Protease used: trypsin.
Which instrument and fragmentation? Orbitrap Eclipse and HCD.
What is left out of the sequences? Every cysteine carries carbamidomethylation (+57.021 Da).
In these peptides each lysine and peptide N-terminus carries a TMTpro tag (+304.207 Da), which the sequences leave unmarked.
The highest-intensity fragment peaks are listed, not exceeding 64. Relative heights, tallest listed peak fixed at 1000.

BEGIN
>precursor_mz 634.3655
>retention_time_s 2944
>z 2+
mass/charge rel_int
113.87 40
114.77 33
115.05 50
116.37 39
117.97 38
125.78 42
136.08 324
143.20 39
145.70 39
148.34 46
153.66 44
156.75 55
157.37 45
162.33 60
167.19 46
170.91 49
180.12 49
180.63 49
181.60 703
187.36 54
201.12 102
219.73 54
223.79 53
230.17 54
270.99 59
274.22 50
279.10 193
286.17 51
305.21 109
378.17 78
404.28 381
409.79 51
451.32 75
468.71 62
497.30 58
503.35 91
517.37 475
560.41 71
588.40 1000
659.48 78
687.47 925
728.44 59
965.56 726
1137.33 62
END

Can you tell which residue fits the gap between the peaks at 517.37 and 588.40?
Gap: 71.03 | Match: alanine (A) | Residue mass: 71.04

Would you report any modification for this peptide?
Modifications to report: none.

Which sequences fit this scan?
VIAVYDLGGG (confidence 0.95)

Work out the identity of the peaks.
404.28 (b1) | 517.37 (b2) | 588.40 (b3) | 687.47 (b4) | 965.56 (b6) | 115.05 (y2-H2O) | 560.41 (a3) | 659.48 (a4) | 279.10 (int YD) | 378.17 (int VYD) | 136.08 (immonium Y) | 305.21 (whole tag)

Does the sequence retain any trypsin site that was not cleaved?
Missed sites: 0.

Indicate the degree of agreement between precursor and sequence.
Error in ppm: +1.6 (calculated m/z 634.3645).

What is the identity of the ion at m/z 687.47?
m/z 687.47 = b4; the first 4 residues (VIAV), charge 1+.